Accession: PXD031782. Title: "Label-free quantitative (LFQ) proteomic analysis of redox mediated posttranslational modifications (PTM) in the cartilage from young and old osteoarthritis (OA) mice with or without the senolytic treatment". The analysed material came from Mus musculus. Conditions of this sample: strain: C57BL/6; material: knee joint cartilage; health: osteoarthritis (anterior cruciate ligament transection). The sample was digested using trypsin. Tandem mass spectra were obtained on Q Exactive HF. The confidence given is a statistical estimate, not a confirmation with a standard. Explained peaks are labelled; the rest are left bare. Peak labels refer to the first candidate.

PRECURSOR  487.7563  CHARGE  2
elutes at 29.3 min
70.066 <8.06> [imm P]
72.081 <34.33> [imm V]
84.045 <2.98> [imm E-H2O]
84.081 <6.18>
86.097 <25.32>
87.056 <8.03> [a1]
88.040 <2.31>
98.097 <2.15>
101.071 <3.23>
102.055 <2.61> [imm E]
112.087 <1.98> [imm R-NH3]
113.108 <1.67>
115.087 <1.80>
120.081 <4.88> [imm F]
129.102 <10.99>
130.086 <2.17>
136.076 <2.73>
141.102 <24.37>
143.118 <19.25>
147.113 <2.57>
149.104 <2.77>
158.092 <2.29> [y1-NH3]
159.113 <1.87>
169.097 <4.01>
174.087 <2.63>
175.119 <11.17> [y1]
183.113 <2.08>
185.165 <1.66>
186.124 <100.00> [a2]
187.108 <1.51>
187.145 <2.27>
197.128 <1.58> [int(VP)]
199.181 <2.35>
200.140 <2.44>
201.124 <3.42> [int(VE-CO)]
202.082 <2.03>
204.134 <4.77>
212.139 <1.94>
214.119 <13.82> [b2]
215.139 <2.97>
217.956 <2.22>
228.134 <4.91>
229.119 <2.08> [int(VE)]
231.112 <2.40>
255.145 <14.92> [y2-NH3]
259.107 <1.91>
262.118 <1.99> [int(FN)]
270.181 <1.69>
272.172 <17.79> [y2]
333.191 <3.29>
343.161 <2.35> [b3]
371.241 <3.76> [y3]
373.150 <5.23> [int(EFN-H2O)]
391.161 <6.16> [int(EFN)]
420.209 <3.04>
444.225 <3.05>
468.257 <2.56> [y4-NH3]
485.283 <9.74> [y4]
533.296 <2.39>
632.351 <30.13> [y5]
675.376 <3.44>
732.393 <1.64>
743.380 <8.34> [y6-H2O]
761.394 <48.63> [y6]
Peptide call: (cam)-GVEFNVPR
Reliability: more likely than not, 70%
Measured neutral mass: 973.498 Da